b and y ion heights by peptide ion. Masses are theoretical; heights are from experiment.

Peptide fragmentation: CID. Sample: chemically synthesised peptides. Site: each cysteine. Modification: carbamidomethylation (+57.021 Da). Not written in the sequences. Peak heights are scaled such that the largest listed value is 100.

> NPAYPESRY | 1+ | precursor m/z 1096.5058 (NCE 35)
338.1823 ; intensité 4 (y2)
425.2143 ; intensité 91 (y3)
446.2034 ; intensité 11 (b4)
543.2562 ; intensité 1 (b5)
554.2569 ; intensité 2 (y4)
651.3097 ; intensité 43 (y5)
672.2988 ; intensité 3 (b6)
759.3308 ; intensité 7 (b7)
814.3730 ; intensité 41 (y6)
885.4101 ; intensité 97 (y7)
915.4319 ; intensité 100 (b8)
982.4629 ; intensité 41 (y8)

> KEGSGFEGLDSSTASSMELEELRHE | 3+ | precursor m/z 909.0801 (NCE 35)
258.1448 ; intensité 1 (b2)
285.1194 ; intensité 9 (y2)
315.1663 ; intensité 1 (b3)
342.1772 ; intensité 1 (y5(2+))
368.1690 ; intensité 1 (b7(2+))
402.1983 ; intensité 1 (b4)
406.6985 ; intensité 2 (y6(2+))
441.2205 ; intensité 18 (y3)
453.2218 ; intensité 1 (b9(2+))
459.2198 ; intensité 2 (b5)
463.2405 ; intensité 6 (y7(2+))
510.7353 ; intensité 2 (b10(2+))
527.7618 ; intensité 5 (y8(2+))
554.2513 ; intensité 28 (b11(2+))
554.3045 ; intensité 28 (y4)
593.2820 ; intensité 5 (y9(2+))
606.2882 ; intensité 8 (b6)
636.7981 ; intensité 8 (y10(2+))
648.2911 ; intensité 3 (b13(2+))
680.3141 ; intensité 11 (y11(2+))
683.3471 ; intensité 35 (y5)
715.8326 ; intensité 5 (y12(2+))
727.3257 ; intensité 4 (b15(2+))
735.3308 ; intensité 20 (b7)
766.3565 ; intensité 7 (y13(2+))
770.8417 ; intensité 7 (b16(2+))
792.3522 ; intensité 8 (b8)
809.8725 ; intensité 8 (y14(2+))
812.3897 ; intensité 50 (y6)
836.3619 ; intensité 7 (b17(2+))
853.3885 ; intensité 41 (y15(2+))
900.8832 ; intensité 3 (b18(2+))
910.9020 ; intensité 1 (y16(2+))
925.4738 ; intensité 41 (y7)
957.4253 ; intensité 5 (b19(2+))
967.4440 ; intensité 5 (y17(2+))
995.9548 ; intensité 46 (y18(2+))
1020.4633 ; intensité 28 (b10)
1054.5164 ; intensité 38 (y8)
1060.4761 ; intensité 21 (y19(2+))
1086.4679 ; intensité 8 (b21(2+))
1107.4952 ; intensité 8 (b11)
1134.0103 ; intensité 13 (y20(2+))
1143.0099 ; intensité 2 (b22(2+))
1162.5210 ; intensité 15 (y21(2+))
1185.5569 ; intensité 22 (y9)
1194.5273 ; intensité 8 (b12)
1206.0370 ; intensité 8 (y22(2+))
1221.0604 ; intensité 100 (b23(2+))
1234.5477 ; intensité 46 (y23(2+))
1272.5889 ; intensité 19 (y10)
1289.5900 ; intensité 13 (b24(2+))
1295.5750 ; intensité 7 (b13)
1299.0690 ; intensité 39 (y24(2+))
1359.6208 ; intensité 21 (y11)
1366.6121 ; intensité 11 (b14)
1430.6580 ; intensité 7 (y12)
1453.6442 ; intensité 5 (b15)
1531.7057 ; intensité 2 (y13)
1540.6761 ; intensité 4 (b16)
1618.7377 ; intensité 1 (y14)
1671.7167 ; intensité 3 (b17)
1705.7698 ; intensité 3 (y15)
1800.7593 ; intensité 3 (b18)
1820.7968 ; intensité 1 (y16)
1913.8433 ; intensité 1 (b19)
1933.8807 ; intensité 1 (y17)
1990.9022 ; intensité 1 (y18)

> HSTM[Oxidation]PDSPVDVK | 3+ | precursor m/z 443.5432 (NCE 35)
147.1128 ; intensité 11 (y1)
163.5766 ; intensité 1 (b3(2+))
181.1077 ; intensité 1 (y3(2+))
225.0982 ; intensité 6 (b2)
237.0943 ; intensité 25 (b4(2+))
246.1812 ; intensité 77 (y2)
279.1683 ; intensité 14 (y5(2+))
285.6207 ; intensité 2 (b5(2+))
322.6843 ; intensité 11 (y6(2+))
326.1459 ; intensité 6 (b3)
343.1341 ; intensité 51 (b6(2+))
361.2082 ; intensité 11 (y3)
380.1978 ; intensité 5 (y7(2+))
386.6501 ; intensité 72 (b7(2+))
428.7242 ; intensité 44 (y8(2+))
435.1765 ; intensité 49 (b8(2+))
460.2766 ; intensité 13 (y4)
473.1813 ; intensité 100 (b4)
484.7108 ; intensité 6 (b9(2+))
502.2419 ; intensité 3 (y9(2+))
542.2242 ; intensité 21 (b10(2+))
552.7657 ; intensité 2 (y10(2+))
557.3293 ; intensité 50 (y5)
570.2341 ; intensité 4 (b5)
591.7584 ; intensité 9 (b11(2+))
596.2817 ; intensité 2 (y11(2+))
644.3614 ; intensité 76 (y6)
685.2610 ; intensité 18 (b6)
759.3883 ; intensité 4 (y7)
772.2930 ; intensité 11 (b7)
856.4411 ; intensité 9 (y8)
869.3458 ; intensité 1 (b8)
968.4142 ; intensité 1 (b9)
1083.4412 ; intensité 1 (b10)

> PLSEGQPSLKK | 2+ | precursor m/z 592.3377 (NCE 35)
211.1441 ; intensité 13 (b2)
275.2078 ; intensité 4 (y2)
298.1761 ; intensité 8 (b3)
350.7213 ; intensité 1 (y6(2+))
379.2320 ; intensité 1 (y7(2+))
388.2918 ; intensité 3 (y3)
427.2187 ; intensité 11 (b4)
443.7533 ; intensité 2 (y8(2+))
475.3239 ; intensité 3 (y4)
484.2402 ; intensité 3 (b5)
487.2693 ; intensité 36 (y9(2+))
519.2849 ; intensité 3 (b10(2+))
543.8113 ; intensité 27 (y10(2+))
572.3766 ; intensité 48 (y5)
612.2988 ; intensité 18 (b6)
700.4352 ; intensité 3 (y6)
709.3515 ; intensité 1 (b7)
757.4567 ; intensité 37 (y7)
796.3835 ; intensité 3 (b8)
886.4993 ; intensité 16 (y8)
909.4677 ; intensité 12 (b9)
973.5313 ; intensité 100 (y9)
1037.5626 ; intensité 18 (b10)
1086.6154 ; intensité 8 (y10)

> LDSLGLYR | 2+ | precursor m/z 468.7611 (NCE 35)
175.1190 ; intensité 2 (y1)
229.1183 ; intensité 32 (b2)
311.1896 ; intensité 1 (y5(2+))
316.1503 ; intensité 12 (b3)
338.1823 ; intensité 17 (y2)
354.7056 ; intensité 4 (y6(2+))
412.2191 ; intensité 7 (y7(2+))
429.2344 ; intensité 16 (b4)
451.2664 ; intensité 13 (y3)
486.2558 ; intensité 3 (b5)
508.2878 ; intensité 100 (y4)
599.3399 ; intensité 7 (b6)
621.3719 ; intensité 13 (y5)
708.4039 ; intensité 77 (y6)
762.4033 ; intensité 3 (b7)
823.4308 ; intensité 8 (y7)

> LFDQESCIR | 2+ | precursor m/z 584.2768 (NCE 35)
175.1190 ; intensité 5 (y1)
261.1598 ; intensité 20 (b2)
288.2030 ; intensité 5 (y2)
376.1867 ; intensité 12 (b3)
396.6871 ; intensité 1 (y6(2+))
448.2337 ; intensité 11 (y3)
454.2005 ; intensité 8 (y7(2+))
504.2453 ; intensité 9 (b4)
527.7347 ; intensité 16 (y8(2+))
535.2657 ; intensité 39 (y4)
633.2878 ; intensité 13 (b5)
664.3083 ; intensité 27 (y5)
720.3199 ; intensité 4 (b6)
792.3669 ; intensité 19 (y6)
880.3505 ; intensité 2 (b7)
907.3938 ; intensité 100 (y7)
993.4346 ; intensité 10 (b8)
1054.4623 ; intensité 4 (y8)